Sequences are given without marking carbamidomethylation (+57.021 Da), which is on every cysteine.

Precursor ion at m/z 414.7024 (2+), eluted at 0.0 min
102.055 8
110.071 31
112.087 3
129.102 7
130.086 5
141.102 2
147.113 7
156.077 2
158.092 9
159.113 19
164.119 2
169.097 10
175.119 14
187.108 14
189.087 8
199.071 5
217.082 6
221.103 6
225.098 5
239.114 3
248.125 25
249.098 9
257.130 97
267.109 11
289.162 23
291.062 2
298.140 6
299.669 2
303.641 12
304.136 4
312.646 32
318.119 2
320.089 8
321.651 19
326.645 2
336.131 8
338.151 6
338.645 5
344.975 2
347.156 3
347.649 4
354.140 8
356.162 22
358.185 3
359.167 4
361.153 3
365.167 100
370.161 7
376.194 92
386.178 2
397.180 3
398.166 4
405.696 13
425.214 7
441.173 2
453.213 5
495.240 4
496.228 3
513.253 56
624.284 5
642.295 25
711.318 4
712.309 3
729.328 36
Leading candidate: VSEHSGGR
Estimated probability: 0.99
Mods: none | Elemental formula: C32H53N13O13 | Matched intensity: 88% | Bond coverage: 6 of 7 | Protein: Thioredoxin domain-containing protein 5 (TXNDC5, Q8NBS9) | Organism: Homo sapiens | Order taken from the database: none
Assigned peaks:
102.055	immonium E
110.071	immonium H
112.087	immonium R-NH3
158.092	y1-NH3
159.113	a2
169.097	b2-H2O
175.119	y1
187.108	b2
189.087	internal SE-CO
199.071	internal SE-H2O
217.082	internal SE
225.098	internal HS
239.114	internal EH-CO
248.125	y5-H2O++
249.098	internal EH-H2O
257.130	y5++
267.109	internal EH
289.162	y3
298.140	b3-H2O
312.646	y6-H2O++
321.651	y6++
336.131	internal SEH-H2O
354.140	internal SEH
356.162	y7-H2O++
358.185	y4-H2O
359.167	y4-NH3
365.167	y7++
376.194	y4
405.696	prec-H2O++
425.214	a4
441.173	internal SEHS
453.213	b4
495.240	y5-H2O
496.228	y5-NH3
513.253	y5
624.284	y6-H2O
642.295	y6
711.318	y7-H2O
729.328	y7

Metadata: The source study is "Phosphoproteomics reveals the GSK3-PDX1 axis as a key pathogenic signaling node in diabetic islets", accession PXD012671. The study's record names Homo sapiens and Mus musculus. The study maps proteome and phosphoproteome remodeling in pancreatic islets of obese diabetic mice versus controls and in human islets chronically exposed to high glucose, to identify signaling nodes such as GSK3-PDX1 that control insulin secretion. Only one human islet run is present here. Experimental condition: material: pancreatic islets. Digestion was done with trypsin. Peptides were fragmented with HCD and the spectra were recorded on Q Exactive.